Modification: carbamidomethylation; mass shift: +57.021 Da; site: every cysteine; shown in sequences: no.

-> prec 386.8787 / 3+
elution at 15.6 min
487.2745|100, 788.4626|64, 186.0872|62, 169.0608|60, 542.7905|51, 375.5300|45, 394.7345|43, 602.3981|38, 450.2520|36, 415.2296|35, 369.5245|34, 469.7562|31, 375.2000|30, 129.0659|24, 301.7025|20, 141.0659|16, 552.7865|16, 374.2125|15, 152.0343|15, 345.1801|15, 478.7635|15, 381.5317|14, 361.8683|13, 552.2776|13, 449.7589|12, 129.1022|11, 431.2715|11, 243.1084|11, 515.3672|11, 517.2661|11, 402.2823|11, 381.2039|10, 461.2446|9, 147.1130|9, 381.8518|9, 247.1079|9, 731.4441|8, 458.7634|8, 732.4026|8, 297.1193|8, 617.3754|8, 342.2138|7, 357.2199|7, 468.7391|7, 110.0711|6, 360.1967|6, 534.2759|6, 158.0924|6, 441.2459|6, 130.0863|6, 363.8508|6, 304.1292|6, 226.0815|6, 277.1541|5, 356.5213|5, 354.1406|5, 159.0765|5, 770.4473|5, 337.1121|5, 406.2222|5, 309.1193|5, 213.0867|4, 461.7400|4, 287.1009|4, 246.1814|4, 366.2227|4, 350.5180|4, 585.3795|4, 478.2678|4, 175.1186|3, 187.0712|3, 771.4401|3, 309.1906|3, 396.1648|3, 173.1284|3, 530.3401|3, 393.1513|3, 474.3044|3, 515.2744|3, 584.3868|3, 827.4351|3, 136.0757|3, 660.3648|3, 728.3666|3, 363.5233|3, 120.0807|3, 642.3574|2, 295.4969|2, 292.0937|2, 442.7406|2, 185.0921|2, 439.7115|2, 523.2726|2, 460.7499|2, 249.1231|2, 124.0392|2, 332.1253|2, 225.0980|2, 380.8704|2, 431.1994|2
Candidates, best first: {"GQGQGESLRVK": 0.99}
Modified residues: none | Molecular formula: C47H83N17O17 | Calculated mass: 1157.6153 Da | Mass error: -0.9 ppm | Backbone bonds with an ion: 9 of 10 | Precursor neutral mass: 1157.614 Da | Order not shown by the fragments: G1-Q2
What each peak is: 487.2745 = y9^2; 788.4626 = y7; 186.0872 = b2; 169.0608 = b2-NH3; 542.7905 = y10-NH3^2; 394.7345 = y7^2; 602.3981 = y5; 450.2520 = y8-NH3^2; 301.7025 = y5^2; 478.7635 = y9-NH3^2; 449.7589 = y8-H2O^2; 129.1022 = y1-H2O; 243.1084 = b3; 515.3672 = y4; 402.2823 = y3; 381.2039 = prec-NH3^3; 147.1130 = y1; 731.4441 = y6; 458.7634 = y8^2; 357.2199 = y6-H2O^2; 158.0924 = a2; 130.0863 = y1-NH3; 226.0815 = b3-NH3; 354.1406 = b4-NH3; 159.0765 = internal GE-CO; 770.4473 = y7-H2O; 246.1814 = y2; 366.2227 = y6^2; 478.2678 = y9-H2O^2; 187.0712 = internal GE; 771.4401 = y7-NH3; 584.3868 = y5-H2O; 225.0980 = b3-H2O

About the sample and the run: Experimental condition: run type: standard. The fragments were produced by HCD. Sample: chemically synthesised peptides.